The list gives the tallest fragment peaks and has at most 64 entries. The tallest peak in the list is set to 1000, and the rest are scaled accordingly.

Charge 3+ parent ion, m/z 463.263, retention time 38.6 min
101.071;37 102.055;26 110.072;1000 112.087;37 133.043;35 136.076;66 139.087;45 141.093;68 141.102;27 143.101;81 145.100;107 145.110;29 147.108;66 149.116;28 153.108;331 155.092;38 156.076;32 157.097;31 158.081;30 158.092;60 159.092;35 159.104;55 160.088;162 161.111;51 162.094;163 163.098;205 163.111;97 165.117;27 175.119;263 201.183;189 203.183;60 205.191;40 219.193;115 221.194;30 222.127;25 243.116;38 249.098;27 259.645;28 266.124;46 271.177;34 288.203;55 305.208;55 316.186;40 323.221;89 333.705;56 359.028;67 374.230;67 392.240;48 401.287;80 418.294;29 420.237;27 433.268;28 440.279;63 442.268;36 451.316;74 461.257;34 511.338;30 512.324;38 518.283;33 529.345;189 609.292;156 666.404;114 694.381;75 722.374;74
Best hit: (itraq8)-SC(cam)GLHQLLR (prob. 99%)
PTMs: an iTRAQ 8-plex tag on the N-terminus and carbamidomethylation on C2
Elemental formula: C52[13C]7H102N19[15N]O16S
Monoisotopic mass: 1386.7709 Da
Explained intensity: 43%
Backbone bonds with an ion: 7 of 8
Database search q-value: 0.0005
Explained peaks:
101.071;37(imm(Q)) 102.055;26(unassigned) 110.072;1000(imm(H)) 112.087;37(imm(R-NH3)) 133.043;35(imm(C(cam))) 136.076;66(unassigned) 139.087;45(unassigned) 141.093;68(unassigned) 141.102;27(unassigned) 143.101;81(unassigned) 145.100;107(unassigned) 145.110;29(unassigned) 147.108;66(unassigned) 149.116;28(unassigned) 153.108;331(unassigned) 155.092;38(unassigned) 156.076;32(unassigned) 157.097;31(unassigned) 158.081;30(unassigned) 158.092;60(y1-NH3) 159.092;35(unassigned) 159.104;55(unassigned) 160.088;162(unassigned) 161.111;51(unassigned) 162.094;163(unassigned) 163.098;205(unassigned) 163.111;97(unassigned) 165.117;27(unassigned) 175.119;263(y1) 201.183;189(unassigned) 203.183;60(unassigned) 205.191;40(unassigned) 219.193;115(unassigned) 221.194;30(unassigned) 222.127;25(unassigned) 243.116;38(unassigned) 249.098;27(unassigned) 259.645;28(unassigned) 266.124;46(unassigned) 271.177;34(y2-NH3) 288.203;55(y2) 305.208;55(unassigned) 316.186;40(unassigned) 323.221;89(unassigned) 333.705;56(y5++) 359.028;67(unassigned) 374.230;67(unassigned) 392.240;48(b1) 401.287;80(y3) 418.294;29(unassigned) 420.237;27(unassigned) 433.268;28(unassigned) 440.279;63(unassigned) 442.268;36(unassigned) 451.316;74(unassigned) 461.257;34(unassigned) 511.338;30(y4-H2O) 512.324;38(unassigned) 518.283;33(unassigned) 529.345;189(y4) 609.292;156(b3) 666.404;114(y5) 694.381;75(a4) 722.374;74(b4)

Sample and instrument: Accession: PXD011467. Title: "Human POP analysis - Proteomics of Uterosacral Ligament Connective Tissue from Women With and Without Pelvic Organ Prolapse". Material from Homo sapiens was analysed. Sample details: material: uterosacral ligament connective tissue. Digestion of the proteins employed trypsin. The mass spectrometer was Q Exactive.